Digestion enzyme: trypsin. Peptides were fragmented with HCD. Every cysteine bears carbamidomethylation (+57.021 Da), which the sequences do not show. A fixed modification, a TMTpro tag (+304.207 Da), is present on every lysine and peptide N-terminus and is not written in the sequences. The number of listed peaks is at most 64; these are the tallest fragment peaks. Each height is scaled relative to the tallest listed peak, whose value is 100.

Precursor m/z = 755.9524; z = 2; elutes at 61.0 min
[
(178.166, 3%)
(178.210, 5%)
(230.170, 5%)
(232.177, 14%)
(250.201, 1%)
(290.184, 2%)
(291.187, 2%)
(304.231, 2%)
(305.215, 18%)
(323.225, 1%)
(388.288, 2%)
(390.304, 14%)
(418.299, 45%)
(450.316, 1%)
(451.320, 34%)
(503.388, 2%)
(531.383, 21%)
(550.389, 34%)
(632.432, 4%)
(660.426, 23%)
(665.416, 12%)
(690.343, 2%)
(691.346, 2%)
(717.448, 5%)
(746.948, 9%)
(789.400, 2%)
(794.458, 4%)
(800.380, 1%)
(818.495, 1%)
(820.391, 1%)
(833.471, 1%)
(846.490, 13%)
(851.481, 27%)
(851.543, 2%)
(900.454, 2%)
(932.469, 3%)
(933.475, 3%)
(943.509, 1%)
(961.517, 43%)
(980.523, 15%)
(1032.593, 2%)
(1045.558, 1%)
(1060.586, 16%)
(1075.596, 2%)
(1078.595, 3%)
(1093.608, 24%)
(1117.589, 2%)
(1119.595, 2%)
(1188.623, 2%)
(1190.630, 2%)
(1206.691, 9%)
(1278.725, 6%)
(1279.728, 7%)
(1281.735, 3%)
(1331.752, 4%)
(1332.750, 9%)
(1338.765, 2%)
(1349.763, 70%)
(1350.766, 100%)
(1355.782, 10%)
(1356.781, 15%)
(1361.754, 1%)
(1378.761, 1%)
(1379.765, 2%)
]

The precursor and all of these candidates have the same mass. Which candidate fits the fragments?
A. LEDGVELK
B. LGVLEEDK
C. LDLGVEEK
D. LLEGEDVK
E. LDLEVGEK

Option D. Match counts for b and y ions: 4 for A, 4 for B, 4 for C, 14 for D and 4 for E.

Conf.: firm
Peak identities:
cleaved tag: 305.22
a1: 390.30
b1: 418.30
y1: 451.32
a2: 503.39
b2: 531.38
y2: 550.39
a3: 632.43
b3: 660.43
y3: 665.42
b4: 717.45
precursor-H2O++: 746.95
y4: 794.46
a5: 818.50
y5-H2O: 833.47
b5: 846.49
y5: 851.48
b6-H2O: 943.51
b6: 961.52
y6: 980.52
a7: 1032.59
b7: 1060.59
y7-H2O: 1075.60
y7: 1093.61